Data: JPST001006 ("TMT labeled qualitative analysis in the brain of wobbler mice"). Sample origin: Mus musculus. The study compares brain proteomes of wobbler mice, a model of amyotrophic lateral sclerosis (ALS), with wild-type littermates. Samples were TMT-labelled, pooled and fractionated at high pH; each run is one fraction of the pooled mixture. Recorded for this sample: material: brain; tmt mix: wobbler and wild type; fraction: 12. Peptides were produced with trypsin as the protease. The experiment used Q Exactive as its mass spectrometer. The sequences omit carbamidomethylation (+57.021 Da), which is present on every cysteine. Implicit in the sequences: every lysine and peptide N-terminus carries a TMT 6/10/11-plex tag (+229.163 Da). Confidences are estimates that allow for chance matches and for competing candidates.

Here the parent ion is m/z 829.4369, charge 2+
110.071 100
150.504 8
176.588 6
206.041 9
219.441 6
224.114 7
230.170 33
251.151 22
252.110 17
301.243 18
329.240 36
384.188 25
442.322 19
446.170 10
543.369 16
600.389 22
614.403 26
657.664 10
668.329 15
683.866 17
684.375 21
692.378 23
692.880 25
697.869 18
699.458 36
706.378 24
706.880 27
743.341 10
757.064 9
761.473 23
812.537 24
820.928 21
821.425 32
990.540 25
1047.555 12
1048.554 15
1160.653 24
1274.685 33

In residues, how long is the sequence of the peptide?
It has 13 residues.

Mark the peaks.
110.071: H immonium, 224.114: internal-NH-CO, 230.170: cleaved tag, 251.151: internal-HL, 252.110: internal-NH, 301.243: a1, 329.240: b1, 384.188: y3, 442.322: b2, 543.369: b3, 614.403: b4, 668.329: y6, 697.869: b11-NH3++, 706.378: b11++, 706.880: b11++ isotope, 761.473: b5, 820.928: prec-NH3++, 821.425: prec-NH3++ isotope, 990.540: b7, 1047.555: b8, 1048.554: b8 isotope, 1160.653: b9, 1274.685: b10

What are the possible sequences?
1. VITAFNDGLNHLD, probability 0.99

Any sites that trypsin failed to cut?
It has none.

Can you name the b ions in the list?
b1, b2, b3, b4, b5, b7, b8, b9, b10 and b11.